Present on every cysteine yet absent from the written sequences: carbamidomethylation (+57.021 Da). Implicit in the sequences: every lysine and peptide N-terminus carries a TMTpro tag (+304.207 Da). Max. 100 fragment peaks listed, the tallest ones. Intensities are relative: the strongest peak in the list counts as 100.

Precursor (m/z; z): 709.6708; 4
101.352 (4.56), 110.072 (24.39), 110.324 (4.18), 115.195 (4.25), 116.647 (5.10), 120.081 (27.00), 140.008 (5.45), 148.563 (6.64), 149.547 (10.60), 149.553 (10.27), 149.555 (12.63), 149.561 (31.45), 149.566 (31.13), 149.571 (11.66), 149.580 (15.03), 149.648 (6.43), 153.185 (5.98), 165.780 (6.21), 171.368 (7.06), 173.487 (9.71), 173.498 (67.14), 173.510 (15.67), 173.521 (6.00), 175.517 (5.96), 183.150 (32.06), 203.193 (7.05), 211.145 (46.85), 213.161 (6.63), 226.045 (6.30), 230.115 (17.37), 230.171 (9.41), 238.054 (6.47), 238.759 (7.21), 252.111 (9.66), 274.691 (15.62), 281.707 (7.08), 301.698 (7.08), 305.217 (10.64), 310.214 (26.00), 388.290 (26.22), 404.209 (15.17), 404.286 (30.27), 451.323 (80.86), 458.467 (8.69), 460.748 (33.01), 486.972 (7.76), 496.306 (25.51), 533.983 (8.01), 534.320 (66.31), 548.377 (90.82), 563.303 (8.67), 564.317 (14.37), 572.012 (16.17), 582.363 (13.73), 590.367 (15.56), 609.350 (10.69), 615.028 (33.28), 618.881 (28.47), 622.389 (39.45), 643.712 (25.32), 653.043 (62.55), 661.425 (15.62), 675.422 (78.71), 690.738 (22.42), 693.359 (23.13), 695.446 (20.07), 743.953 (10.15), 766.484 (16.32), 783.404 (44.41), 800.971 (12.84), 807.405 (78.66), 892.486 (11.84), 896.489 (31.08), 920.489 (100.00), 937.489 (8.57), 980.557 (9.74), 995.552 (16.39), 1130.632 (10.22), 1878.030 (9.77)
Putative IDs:
1) VIDKDGIHNLENIAFPK 99%
Chemical formula: C111[13C]21H214N26[15N]6O35 | Theoretical neutral mass: 2834.6476 Da | Precursor mass error: +2.3 ppm | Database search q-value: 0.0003 | Source protein: Proteasome subunit beta type-2 (Psmb2, Q9R1P3) | Precursor neutral mass: 2834.654 Da
Peaks accounted for:
y1 451.323
y2 548.377
y2^2+ 274.691
y3 695.446
y4 766.484
y11^3+ 533.983
b1 404.286
b5^2+ 590.367
b6^2+ 618.881
b7^2+ 675.422
b8^2+ 743.953
b8^3+ 496.306
b9^2+ 800.971
b9^3+ 534.320
b10^3+ 572.012
b11^3+ 615.028
b12^3+ 653.043
b13^3+ 690.738
int. IDK 661.425
Imm-H 110.072
Imm-F 120.081
tag ion 305.217

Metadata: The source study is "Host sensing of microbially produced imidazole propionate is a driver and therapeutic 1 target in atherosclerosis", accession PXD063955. The sample derives from Mus musculus. The proteins were cleaved with trypsin. Run on Orbitrap Fusion, fragmented with HCD.